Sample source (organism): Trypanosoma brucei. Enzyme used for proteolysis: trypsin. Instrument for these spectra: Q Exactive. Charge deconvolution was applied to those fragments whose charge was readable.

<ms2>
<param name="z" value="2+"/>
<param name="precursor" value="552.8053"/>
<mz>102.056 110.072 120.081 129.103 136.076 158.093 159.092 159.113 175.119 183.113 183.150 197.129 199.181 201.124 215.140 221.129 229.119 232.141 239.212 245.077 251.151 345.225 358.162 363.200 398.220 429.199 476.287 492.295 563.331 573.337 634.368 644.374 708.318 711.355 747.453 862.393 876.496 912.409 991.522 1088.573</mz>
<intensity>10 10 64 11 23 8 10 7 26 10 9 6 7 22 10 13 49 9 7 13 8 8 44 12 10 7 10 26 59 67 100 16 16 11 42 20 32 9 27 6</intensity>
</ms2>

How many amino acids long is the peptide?
The peptide is 10 residues long.

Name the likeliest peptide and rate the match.
LDELAAFIGR
Est. probability: 99%

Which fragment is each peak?
y1	175.119
y2	232.141
y3	345.225
y4	492.295
y5	563.331
y6	634.368
y7	747.453
y8	876.496
y9	991.522
b2	229.119
b3	358.162
y1-NH3	158.093
a2	201.124
DE internal	245.077
DELA internal	429.199
Imm-E	102.056
Imm-F	120.081

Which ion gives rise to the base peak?
The signal at m/z 634.368 is annotated y6: the last 6 residues (AAFIGR), charge 1+.

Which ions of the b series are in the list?
b2 and b3.